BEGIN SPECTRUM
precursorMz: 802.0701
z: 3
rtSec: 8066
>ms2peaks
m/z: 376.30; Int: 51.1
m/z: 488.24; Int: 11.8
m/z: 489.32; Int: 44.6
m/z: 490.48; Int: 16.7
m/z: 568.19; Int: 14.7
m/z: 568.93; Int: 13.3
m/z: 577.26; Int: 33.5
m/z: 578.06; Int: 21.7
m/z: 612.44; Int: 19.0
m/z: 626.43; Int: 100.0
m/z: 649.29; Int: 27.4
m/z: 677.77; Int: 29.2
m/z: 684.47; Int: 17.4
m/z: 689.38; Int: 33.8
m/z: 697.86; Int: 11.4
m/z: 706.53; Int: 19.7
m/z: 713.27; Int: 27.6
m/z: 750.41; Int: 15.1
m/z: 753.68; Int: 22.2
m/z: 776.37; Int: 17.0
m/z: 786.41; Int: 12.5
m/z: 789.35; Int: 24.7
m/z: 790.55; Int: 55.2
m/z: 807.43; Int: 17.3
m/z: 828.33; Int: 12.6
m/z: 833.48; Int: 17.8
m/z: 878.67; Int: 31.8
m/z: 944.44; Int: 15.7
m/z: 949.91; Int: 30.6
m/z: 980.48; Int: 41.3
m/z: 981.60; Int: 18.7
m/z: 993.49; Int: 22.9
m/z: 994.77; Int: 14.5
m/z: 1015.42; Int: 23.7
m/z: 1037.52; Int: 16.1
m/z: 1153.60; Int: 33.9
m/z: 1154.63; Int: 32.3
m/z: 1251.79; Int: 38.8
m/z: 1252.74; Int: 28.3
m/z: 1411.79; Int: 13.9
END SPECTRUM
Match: (+229.16)-TVC(+57.02)VSGFGN(+0.98)VC(+57.02)WGTC(+57.02)LK(+229.16) (confidence 75%)
Neutral mass: 2403.188 Da
Assigned peaks:
626.43: b10^2
790.55: b12-18^2
376.30: y1
489.32: y2
980.48: b7
1153.60: y7
689.38: b4
577.26: b9^2 or y7^2
878.67: b14^2
713.27: y10^2
649.29: y3
1015.42: b16^2
993.49: y6
706.53: b11^2
981.60: b7 13C
833.48: b6
684.47: y9^2
807.43: y5
776.37: b5
490.48: y2 13C
1037.52: b8 or y16^2
750.41: y4
1411.79: b11
828.33: b13^2
786.41: y11^2

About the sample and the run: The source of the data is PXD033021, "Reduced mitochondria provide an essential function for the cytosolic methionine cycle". The sample analysed here came from Paratrimastix pyriformis. Sample conditions: material: cells; tmt channels: differential centrifugation subcellular fractions (LOPIT). The proteins were cleaved with trypsin. MS2 spectra: CID, acquired on Orbitrap Fusion. Fragment m/z values are accurate only to about 0.5.